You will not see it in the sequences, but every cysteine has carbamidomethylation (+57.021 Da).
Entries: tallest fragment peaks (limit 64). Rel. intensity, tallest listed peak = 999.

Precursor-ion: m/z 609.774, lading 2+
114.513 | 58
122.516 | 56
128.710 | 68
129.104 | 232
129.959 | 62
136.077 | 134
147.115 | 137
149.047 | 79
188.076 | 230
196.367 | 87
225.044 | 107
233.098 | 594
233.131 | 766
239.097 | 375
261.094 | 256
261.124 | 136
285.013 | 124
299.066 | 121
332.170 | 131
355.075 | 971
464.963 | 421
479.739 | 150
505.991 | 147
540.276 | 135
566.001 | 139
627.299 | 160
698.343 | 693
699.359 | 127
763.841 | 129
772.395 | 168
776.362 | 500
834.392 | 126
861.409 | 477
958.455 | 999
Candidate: MQ(+0.98)PYASYTEK
Chance of being right: 0.99
PTMs: deamidation on Q2
Chemical formula: C54H79N11O19S
Cleavages seen: 6 of 9
Protein match: Cell surface glycoprotein CD200 receptor 1 (CD200R1, Q8TD46)
Residues: 311-320
Species: Homo sapiens
Residues whose order the peaks leave open: M1-Q2, Y7-E9
Ions assigned: y1-H2O (129.104); Y immonium (136.077); y1 (147.115); a2 (233.098); int(PY-CO) (233.131); b2 (261.094); int(PY) (261.124); y8++ (479.739); y4 (540.276); y5 (627.299); y6 (698.343); y7 (861.409); y8 (958.455)

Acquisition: organism=Homo sapiens. Peptides were fragmented with HCD.